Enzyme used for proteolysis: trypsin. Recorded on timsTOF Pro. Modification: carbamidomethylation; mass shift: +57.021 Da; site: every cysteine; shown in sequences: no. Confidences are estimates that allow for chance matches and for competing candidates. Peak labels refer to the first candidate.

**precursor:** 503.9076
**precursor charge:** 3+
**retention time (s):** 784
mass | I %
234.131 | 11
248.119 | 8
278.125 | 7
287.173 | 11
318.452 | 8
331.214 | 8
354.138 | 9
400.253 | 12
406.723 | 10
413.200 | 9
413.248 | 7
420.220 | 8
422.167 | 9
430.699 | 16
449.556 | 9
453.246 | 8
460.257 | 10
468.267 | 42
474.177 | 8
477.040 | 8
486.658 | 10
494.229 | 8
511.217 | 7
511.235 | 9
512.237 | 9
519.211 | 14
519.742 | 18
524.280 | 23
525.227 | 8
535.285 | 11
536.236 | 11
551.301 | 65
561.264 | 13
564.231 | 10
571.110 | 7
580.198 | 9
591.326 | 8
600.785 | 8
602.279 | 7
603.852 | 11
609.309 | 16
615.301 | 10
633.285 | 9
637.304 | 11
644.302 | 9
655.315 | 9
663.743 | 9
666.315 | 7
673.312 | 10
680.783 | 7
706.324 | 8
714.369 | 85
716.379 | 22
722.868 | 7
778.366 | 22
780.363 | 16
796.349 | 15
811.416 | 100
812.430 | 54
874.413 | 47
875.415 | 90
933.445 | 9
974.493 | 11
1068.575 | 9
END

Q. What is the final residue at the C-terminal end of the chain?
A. Residue: arginine (R).

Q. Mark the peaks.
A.
* 468.267 = y4
* 615.301 = y5
* 778.366 = y6
* 875.415 = y7
* 519.742 = y8^2
* 551.301 = y5-CH4SO
* 714.369 = y6-CH4SO
* 811.416 = y7-CH4SO
* 511.235 = y8-NH3^2

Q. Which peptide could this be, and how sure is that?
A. VKEDYPYM[Oxidation]HGVR (secure)

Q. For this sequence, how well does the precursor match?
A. With a calculated m/z of 503.9100, the error comes to -4.8 ppm.